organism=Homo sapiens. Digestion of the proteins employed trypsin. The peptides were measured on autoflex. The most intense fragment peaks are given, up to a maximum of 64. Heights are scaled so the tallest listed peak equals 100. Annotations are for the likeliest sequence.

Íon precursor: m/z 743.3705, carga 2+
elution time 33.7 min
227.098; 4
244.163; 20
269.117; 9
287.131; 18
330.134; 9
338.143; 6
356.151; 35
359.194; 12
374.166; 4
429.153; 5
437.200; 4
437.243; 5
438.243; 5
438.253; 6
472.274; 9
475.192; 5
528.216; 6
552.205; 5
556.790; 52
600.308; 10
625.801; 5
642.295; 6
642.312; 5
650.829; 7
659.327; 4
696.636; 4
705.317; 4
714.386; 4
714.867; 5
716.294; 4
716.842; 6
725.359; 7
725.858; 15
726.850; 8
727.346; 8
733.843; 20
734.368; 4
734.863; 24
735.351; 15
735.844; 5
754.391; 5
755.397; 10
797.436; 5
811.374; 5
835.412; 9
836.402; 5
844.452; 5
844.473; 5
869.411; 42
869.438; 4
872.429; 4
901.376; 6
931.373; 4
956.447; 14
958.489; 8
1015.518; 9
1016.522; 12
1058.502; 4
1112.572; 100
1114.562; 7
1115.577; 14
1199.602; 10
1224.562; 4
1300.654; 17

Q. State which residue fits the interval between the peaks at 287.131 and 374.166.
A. The gap comes to 87.035. The residue that fits is serine (S), residue mass 87.032.

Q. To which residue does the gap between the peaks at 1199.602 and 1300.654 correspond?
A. The residue matching the gap of 101.052 is threonine (T), residue mass 101.048.

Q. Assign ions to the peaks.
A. 244.16: y2 +PK, 359.19: y3 +D, 472.27: y4 +L, 844.45: y7 +C[+57.0215]VL, 958.49: y8 +N, 1015.52: y9 +G, 1112.57: y10 +P, 556.79: y10^2, 1199.60: y11 +S, 600.31: y11^2, 1300.65: y12 +T, 650.83: y12^2, 714.87: y13^2 +Q, 287.13: b3 +GQT, 374.17: b4 +S, 642.30: b7 +PGN, 901.38: b9 +C[+57.0215]V, 642.31: y12-NH3^2, 356.15: b4-H2O, 1224.56: b12-H2O, 734.37: precursor-H2O^2, 734.86: precursor-NH3^2, 429.15: PGNC[+57.0215] internal

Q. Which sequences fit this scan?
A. GQTSPGNC[+57.0215]VLLDPK
Posterior probability: 0.99
Alternatives: none